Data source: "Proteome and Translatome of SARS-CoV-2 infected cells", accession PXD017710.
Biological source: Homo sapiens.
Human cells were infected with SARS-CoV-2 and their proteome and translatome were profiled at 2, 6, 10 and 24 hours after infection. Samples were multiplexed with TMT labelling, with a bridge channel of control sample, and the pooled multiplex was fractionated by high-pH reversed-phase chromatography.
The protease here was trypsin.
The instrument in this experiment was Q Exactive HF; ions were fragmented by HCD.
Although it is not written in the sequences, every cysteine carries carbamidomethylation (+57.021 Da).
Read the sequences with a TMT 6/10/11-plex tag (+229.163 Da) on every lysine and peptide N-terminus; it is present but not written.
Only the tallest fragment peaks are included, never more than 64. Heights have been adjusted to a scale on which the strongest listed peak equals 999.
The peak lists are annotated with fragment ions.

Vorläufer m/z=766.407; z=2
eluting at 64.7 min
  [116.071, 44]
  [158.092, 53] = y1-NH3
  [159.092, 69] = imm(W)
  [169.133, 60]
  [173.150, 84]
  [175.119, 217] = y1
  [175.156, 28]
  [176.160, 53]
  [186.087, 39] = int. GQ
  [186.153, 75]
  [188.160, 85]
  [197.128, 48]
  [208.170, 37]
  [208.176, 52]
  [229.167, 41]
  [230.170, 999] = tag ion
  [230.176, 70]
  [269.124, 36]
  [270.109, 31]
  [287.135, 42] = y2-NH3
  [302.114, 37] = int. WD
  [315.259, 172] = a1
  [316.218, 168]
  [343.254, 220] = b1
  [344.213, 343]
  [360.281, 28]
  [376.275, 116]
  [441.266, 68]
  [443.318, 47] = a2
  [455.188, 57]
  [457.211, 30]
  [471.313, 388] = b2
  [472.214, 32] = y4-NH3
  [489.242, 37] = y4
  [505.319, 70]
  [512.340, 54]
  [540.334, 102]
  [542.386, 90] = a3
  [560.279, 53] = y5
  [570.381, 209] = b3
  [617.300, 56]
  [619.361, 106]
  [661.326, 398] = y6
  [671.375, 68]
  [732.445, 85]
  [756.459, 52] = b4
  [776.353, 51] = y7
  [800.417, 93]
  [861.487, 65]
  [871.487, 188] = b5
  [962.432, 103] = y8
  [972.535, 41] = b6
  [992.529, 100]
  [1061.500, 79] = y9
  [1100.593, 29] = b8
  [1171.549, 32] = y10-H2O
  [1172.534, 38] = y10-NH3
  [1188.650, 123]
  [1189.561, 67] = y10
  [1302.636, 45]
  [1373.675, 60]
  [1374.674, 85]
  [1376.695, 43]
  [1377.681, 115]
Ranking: {"LQVWDTAGQER": "99%"}
PTMs: only the fixed ones; Intensity explained: 57%; Bond coverage: 9 of 10; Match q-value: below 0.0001; Source protein: Ras-related protein Rab-13 (RAB13, P51153); Protein positions: 59-69; Residues whose order the peaks leave open: Q9-E10
Looks chimeric with: NPVMELNEK, 2+, precursor 766.43. Ions: y1 376.28, b2 441.27, y2 505.32, b3 540.33, y3 619.36, b4 671.38, y4 732.45, b5 800.42, y5 861.49, y6 992.53, y8 1188.65